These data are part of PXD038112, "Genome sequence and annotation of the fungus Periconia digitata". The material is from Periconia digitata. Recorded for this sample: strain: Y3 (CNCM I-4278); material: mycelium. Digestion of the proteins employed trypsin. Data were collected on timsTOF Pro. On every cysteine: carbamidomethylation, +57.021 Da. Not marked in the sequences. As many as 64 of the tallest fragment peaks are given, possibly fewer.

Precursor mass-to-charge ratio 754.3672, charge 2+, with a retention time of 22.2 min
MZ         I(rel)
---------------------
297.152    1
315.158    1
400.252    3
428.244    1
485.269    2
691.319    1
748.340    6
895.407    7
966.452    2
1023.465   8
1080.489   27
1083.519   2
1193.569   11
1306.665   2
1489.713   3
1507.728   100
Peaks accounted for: 691.319 = y6, 748.340 = y7, 895.407 = y8, 966.452 = y9, 1023.465 = y10, 1080.489 = y11, 1193.569 = y12, 1306.665 = y13, 428.244 = b5, 485.269 = b6, 297.152 = b4-H2O, 400.252 = a5, 1507.728 = precursor
Leading candidate: GGSLLGGAFGGDDEKK, 99%
PTMs: none
Elemental formula: C64H102N18O24
Error: -7.7 ppm
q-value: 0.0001